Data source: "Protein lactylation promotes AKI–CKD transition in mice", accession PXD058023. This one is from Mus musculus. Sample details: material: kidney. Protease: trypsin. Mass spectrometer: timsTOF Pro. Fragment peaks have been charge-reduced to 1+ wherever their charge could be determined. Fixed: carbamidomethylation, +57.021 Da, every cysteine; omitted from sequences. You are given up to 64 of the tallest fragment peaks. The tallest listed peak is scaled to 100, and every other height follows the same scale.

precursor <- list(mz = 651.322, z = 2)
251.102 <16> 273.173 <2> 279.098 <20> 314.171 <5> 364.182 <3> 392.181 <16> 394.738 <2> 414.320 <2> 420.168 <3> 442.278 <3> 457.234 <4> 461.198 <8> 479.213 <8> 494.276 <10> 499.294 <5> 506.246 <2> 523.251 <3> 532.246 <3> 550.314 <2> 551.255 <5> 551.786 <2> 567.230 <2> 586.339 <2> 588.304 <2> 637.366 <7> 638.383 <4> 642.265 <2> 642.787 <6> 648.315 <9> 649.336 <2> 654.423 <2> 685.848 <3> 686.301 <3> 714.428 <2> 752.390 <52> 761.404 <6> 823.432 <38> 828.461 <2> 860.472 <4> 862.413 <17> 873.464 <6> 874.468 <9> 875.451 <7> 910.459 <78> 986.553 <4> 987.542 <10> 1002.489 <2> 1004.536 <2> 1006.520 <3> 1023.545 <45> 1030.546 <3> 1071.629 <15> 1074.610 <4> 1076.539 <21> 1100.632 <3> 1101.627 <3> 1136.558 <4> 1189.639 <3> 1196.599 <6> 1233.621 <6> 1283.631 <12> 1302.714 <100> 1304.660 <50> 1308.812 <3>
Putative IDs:
1. DYLSADTFK[hydroxyisobutyryl]R (good)
Modifications: hydroxyisobutyrylation on K9; Chemical formula: C58H88N14O20; Precursor neutral mass: 1300.629 Da; Residues the ladder does not order: D1-Y2, T7-R10
Ions assigned: 251.102 -> a2, 279.098 -> b2, 364.182 -> a3, 392.181 -> b3, 461.198 -> b4-H2O, 479.213 -> b4, 532.246 -> b5-H2O, 637.366 -> y4, 752.390 -> y5, 823.432 -> y6, 910.459 -> y7, 1006.520 -> y8-NH3, 1023.545 -> y8